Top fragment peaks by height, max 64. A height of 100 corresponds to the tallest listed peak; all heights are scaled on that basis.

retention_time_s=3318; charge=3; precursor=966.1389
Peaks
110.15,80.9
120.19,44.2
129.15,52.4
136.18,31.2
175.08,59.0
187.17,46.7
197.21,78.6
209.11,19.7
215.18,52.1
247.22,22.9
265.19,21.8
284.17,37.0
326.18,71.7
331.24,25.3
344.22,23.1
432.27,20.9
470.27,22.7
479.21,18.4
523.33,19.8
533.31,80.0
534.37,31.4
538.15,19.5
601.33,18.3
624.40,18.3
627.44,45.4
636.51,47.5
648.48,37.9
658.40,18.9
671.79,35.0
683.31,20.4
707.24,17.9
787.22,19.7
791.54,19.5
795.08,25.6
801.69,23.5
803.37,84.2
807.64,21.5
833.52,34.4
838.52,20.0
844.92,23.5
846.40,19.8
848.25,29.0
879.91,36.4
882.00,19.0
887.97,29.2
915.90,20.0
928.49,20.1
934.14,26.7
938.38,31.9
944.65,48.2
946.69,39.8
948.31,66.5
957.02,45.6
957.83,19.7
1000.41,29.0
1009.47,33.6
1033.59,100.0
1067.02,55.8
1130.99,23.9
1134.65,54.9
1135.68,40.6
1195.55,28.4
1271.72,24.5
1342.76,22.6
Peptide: ITEYEKDENGEFVAHTSLK(+57.02)DTTVGR, high
Molecular formula: C124H194N34O46
Precursor error: +2.1 ppm
Intensity explained: 58%
Bonds covered: 19 of 24
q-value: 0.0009
Observed mass: 2895.395 Da
Residues the ladder does not order: I1-T2, E8-N9, G10-E11, F12-V13, V23-G24
Annotated peaks: 110.15 [imm(H)], 120.19 [imm(F)], 136.18 [imm(Y)], 175.08 [y1], 187.17 [a2], 197.21 [b2-H2O], 215.18 [b2], 326.18 [b3-H2O], 331.24 [y3], 344.22 [b3], 432.27 [y4], 533.31 [y5], 534.37 [y5 13C], 636.51 [y11++ or b5], 648.48 [y6], 671.79 [y12++], 795.08 [y14++], 833.52 [y7], 882.00 [b15++], 887.97 [y16++], 928.49 [y24+++ or y8-H2O], 946.69 [y8], 1009.47 [y18++], 1033.59 [y9], 1067.02 [y19++], 1130.99 [y20++], 1134.65 [y10], 1135.68 [y10 13C], 1195.55 [y21++], 1271.72 [y11], 1342.76 [y12]

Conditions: In terms of species, the sample is from Salmonella phage SPN3US. Recorded for this sample: material: cells; medium: M9CA medium with glucose. Protease: trypsin. Analysis was carried out on Orbitrap Fusion Lumos. Fragment tolerance: 0.5 m/z.